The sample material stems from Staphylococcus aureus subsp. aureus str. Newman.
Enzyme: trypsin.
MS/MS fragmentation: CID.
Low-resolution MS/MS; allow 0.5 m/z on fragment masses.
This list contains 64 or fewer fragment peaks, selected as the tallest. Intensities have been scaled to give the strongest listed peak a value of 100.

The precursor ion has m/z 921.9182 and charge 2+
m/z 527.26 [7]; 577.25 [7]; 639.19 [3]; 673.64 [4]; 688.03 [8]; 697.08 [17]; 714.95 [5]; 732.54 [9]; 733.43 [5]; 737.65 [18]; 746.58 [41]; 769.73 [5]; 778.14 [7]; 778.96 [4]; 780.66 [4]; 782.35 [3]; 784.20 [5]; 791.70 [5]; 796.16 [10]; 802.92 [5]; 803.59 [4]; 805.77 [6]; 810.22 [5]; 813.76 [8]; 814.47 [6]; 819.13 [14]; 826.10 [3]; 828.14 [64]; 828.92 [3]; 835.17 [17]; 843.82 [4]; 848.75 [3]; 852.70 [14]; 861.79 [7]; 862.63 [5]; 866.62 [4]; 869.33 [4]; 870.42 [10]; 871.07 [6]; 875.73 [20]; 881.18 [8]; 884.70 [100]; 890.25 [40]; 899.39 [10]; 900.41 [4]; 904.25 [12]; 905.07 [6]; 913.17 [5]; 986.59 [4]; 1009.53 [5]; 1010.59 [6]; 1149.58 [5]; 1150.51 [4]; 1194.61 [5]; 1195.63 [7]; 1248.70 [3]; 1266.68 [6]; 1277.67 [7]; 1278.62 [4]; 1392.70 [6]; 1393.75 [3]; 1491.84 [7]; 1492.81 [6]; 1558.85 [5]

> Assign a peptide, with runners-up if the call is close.
HM(ox)LEKEDSYQDVYLG (high)

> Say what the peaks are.
527.26,b4
688.03,b11-H2O(2+)
697.08,b11(2+)
746.58,b12(2+)
819.13,b13-H2O(2+)
828.14,b13(2+)
884.70,b14(2+)
899.39,b7
900.41,b7+i
986.59,b8
1149.58,b9
1150.51,b9+i
1277.67,b10
1278.62,b10+i
1392.70,b11
1393.75,b11+i
1491.84,b12
1492.81,b12+i
1558.85,y13

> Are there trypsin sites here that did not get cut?
1, on the C-terminal side of K5.

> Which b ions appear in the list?
b4, b7, b8, b9, b10, b11, b12, b13 and b14.

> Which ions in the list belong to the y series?
y13.